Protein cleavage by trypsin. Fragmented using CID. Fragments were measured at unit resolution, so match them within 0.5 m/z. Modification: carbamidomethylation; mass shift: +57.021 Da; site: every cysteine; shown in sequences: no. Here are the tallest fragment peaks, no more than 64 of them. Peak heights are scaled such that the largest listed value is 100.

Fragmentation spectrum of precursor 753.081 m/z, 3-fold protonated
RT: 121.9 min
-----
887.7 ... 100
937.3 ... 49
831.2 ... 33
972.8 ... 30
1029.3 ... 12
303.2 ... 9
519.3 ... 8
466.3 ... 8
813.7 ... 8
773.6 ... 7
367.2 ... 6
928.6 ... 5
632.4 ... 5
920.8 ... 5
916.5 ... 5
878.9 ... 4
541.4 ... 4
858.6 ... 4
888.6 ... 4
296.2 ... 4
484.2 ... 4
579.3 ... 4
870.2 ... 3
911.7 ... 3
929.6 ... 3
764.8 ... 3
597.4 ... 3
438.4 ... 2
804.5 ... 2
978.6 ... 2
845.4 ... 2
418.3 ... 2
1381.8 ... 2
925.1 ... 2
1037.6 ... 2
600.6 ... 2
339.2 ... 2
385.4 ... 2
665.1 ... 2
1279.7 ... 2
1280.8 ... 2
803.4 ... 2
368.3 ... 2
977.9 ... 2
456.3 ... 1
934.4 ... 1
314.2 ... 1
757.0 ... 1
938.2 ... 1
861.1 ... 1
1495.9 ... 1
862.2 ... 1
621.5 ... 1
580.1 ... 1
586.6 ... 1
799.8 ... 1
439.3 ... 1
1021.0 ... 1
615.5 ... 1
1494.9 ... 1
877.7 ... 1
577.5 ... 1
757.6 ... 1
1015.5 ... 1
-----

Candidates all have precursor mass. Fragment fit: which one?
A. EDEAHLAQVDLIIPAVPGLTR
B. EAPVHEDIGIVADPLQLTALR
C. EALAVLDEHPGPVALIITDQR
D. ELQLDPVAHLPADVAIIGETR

C

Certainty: near certain
Interpreted peaks: y16++ (887.7), y17++ (937.3), y15++ (831.2), y18++ (972.8), y19++ (1029.3), y2+ (303.2), y4+ (519.3), b5-H2O+ (466.3), b16++ (813.7), y14++ (773.6), b4-H2O+ (367.2), y5+ (632.4), b18++ (920.8), y7+ (858.6), b3-H2O+ (296.2), b5+ (484.2), b17++ (870.2), b6+ (597.4), b16-H2O++ (804.5), b9+ (978.6), y12+ (1279.7), y12+ M+1 (1280.8), b4-H2O+ M+1 (368.3)